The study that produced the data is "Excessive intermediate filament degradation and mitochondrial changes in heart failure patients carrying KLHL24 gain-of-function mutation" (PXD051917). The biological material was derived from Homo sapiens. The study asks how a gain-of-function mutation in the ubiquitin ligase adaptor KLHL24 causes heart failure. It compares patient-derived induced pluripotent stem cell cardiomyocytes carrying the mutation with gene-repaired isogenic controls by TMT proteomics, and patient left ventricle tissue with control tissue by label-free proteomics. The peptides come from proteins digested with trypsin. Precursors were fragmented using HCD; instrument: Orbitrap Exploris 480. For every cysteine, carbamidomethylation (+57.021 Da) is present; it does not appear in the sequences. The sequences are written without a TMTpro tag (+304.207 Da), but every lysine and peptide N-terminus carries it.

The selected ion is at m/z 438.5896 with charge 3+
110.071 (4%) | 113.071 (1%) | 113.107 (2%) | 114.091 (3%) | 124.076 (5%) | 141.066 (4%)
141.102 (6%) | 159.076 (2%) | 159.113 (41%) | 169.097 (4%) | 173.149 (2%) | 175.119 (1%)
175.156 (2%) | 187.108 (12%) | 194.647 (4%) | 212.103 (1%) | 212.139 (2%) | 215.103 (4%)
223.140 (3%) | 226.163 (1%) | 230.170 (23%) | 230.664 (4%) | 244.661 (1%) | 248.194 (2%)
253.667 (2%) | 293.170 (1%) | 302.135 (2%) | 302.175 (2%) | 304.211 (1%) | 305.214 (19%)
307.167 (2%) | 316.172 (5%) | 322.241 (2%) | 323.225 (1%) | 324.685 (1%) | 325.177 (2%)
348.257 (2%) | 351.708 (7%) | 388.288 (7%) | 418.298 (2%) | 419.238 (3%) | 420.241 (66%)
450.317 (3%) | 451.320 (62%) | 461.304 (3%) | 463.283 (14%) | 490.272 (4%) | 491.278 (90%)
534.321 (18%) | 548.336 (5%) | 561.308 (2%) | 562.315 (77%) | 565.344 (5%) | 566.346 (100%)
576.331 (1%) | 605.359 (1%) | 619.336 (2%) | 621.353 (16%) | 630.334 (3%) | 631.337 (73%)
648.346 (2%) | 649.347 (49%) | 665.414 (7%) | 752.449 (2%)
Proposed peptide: DAASVDK
Match confidence: very strong, 99%
Mods: only the fixed ones | Elemental formula: C44[13C]14H98N10[15N]4O19 | Error: -1.1 ppm | Protein: Heterogeneous nuclear ribonucleoprotein D-like (HNRNPDL, O14979) | Neutral mass: 1312.747 Da | Order taken from the database: none
Assigned peaks: {"int. AS-18": 141.07, "int. AS": 159.08, "int. SV-28": 159.11, "int. SV-18": 169.10, "int. SV": 187.11, "int. VD": 215.10, "y1^2+": 226.16, "int. SVD": 302.14, "whole tag": 305.21, "b1": 420.24, "y1": 451.32, "a2": 463.28, "b2": 491.28, "a3": 534.32, "y2-18": 548.34, "b3": 562.32, "y2": 566.35, "a4": 621.35, "b4-18": 631.34, "b4": 649.35, "y3": 665.41, "y4": 752.45}